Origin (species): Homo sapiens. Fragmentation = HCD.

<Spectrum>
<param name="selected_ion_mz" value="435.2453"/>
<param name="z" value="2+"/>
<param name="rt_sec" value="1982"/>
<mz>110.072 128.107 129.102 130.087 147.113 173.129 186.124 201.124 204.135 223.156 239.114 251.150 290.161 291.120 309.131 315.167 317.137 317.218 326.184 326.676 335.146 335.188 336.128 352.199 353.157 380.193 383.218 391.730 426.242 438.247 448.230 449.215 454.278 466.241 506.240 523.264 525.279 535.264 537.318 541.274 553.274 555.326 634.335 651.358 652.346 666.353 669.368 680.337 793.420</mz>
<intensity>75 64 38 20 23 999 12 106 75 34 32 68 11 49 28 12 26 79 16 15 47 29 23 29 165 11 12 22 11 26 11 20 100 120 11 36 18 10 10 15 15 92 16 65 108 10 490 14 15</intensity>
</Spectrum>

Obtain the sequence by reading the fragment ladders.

Precursor (2+) at m/z 435.2453: neutral mass 868.476 Da.

y ions read from the C-terminal end; the starting point is water plus a proton (19.018):
y1 147.113: +128.095 = K
y2 204.135: +57.022 = G
y3 317.218: +113.083 = L/I
y4 454.278: +137.060 = H
y5 555.326: +101.048 = T
y6 669.368: +114.042 = N
Between the last y ion and the whole peptide (MH+): 200.12 = a gap consistent with L/I + S, or T + V

b series, read from the N-terminus, starting from a proton (1.007):
b2 201.124: +200.117 = a gap consistent with L/I + S, or T + V
b3 315.167: +114.043 = N
b5 553.274: +238.107 = a gap consistent with H + T
b6 666.353: +113.079 = L/I
Taking water and the last b ion from MH+ leaves 185.12 = a gap consistent with G + K

Sequence with mass gaps: {200.117}NTHLGK. Read L as L or I.

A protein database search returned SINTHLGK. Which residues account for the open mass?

200.117 Da is SI, whose residues add up to 200.116.
Its calculated mass is 868.477 Da, and the precursor gives 868.476.

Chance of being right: 0.99
Annotated peaks: y1 147.113 | y2 204.135 | y3 317.218 | y4 454.278 | y5 555.326 | y6 669.368 | y6^2 335.188 | y7^2 391.730 | b2 201.124 | b3 315.167 | b5 553.274 | b6 666.353 | y1-H2O 129.102 | y1-NH3 130.087 | y2-H2O 186.124 | y5-H2O 537.318 | y6-H2O 651.358 | y6-NH3 652.346 | y6-H2O^2 326.184 | y6-NH3^2 326.676 | y7-NH3^2 383.218 | b5-H2O 535.264 | a2 173.129 | a5 525.279 | precursor-H2O^2 426.242 | internal HL-CO 223.156 | internal TH 239.114 | internal HL 251.150 | internal NTH-H2O 335.146 | internal THL 352.199 | internal NTH 353.157 | internal INTH 466.241 | imm. H 110.072